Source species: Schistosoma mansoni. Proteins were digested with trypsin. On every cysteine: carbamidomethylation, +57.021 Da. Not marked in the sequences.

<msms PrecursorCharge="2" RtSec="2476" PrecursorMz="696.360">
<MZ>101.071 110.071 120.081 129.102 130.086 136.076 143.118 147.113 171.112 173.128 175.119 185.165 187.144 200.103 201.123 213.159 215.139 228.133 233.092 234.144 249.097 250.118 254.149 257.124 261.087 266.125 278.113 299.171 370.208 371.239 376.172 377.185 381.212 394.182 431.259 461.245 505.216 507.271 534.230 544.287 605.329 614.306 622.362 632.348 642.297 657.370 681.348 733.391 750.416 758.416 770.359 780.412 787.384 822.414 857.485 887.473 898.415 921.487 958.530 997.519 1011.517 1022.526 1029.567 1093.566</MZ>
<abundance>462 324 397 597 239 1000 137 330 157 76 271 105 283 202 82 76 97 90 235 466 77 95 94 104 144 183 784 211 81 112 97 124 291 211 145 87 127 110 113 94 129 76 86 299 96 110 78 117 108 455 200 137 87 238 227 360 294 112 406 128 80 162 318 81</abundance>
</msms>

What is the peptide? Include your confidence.
YNVQHQQIFSK
How sure: 0.99
Other candidates: none in contention

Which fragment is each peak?
147.11  y1
234.14  y2
381.21  y3
622.36  y5
750.42  y6
887.47  y7
278.11  b2
377.19  b3
642.30  b5
770.36  b6
898.42  b7
129.10  y1-H2O
130.09  y1-NH3
605.33  y5-NH3
733.39  y6-NH3
997.52  y8-H2O
261.09  b2-NH3
614.31  b10-H2O^2+
250.12  a2
228.13  internal VQ
257.12  internal QQ
266.13  internal QH
394.18  internal QHQ
101.07  imm Q
110.07  imm H
120.08  imm F
136.08  imm Y
Further peaks fit a co-eluting peptide: VAQATVTIM[+15.9949]NTAR, charge 2, m/z 696.37; its peaks: b2 171.11, y1 175.12, b3 299.17, b4 370.21, y4 461.25, y7 822.41, y8 921.49, y9 1022.53, y10 1093.57